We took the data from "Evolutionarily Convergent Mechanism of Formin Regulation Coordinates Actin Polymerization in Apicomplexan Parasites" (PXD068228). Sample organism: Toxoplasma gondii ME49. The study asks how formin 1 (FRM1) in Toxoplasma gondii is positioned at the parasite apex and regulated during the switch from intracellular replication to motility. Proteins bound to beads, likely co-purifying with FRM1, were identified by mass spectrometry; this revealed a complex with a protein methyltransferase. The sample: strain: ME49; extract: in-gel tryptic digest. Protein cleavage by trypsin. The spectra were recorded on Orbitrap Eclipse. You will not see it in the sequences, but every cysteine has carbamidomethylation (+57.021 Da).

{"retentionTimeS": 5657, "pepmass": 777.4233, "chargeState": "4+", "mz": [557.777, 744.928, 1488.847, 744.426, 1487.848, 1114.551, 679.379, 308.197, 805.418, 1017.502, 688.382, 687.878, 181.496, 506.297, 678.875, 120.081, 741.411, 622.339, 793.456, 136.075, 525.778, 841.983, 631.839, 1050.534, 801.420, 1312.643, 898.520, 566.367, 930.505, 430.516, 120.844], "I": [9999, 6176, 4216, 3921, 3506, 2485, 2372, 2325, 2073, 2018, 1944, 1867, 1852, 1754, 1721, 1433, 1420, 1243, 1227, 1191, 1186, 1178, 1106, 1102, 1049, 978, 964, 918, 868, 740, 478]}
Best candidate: KPPMTAGHLQLSLLPPLPTPPDPATLM(+15.99)EK
Confidence: 60%
Other candidates: something else (prob. 40%)
Observed mass: 3105.664 Da
Matched peaks: 557.777 (y10^2+) | 744.928 (b14^2+ M+1) | 1488.847 (b14 M+1) | 744.426 (b14^2+) | 1487.848 (b14) | 1114.551 (y10) | 679.379 (b13-NH3^2+) | 308.197 (LPP internal) | 805.418 (y7) | 1017.502 (y9) | 688.382 (b13^2+ M+1) | 687.878 (b13^2+) | 506.297 (PPLPT internal) | 678.875 (b13-H2O^2+) | 622.339 (b12-H2O^2+) | 525.778 (y10-CH4SO^2+) | 801.420 (y15-H2O^2+) | 1312.643 (y12)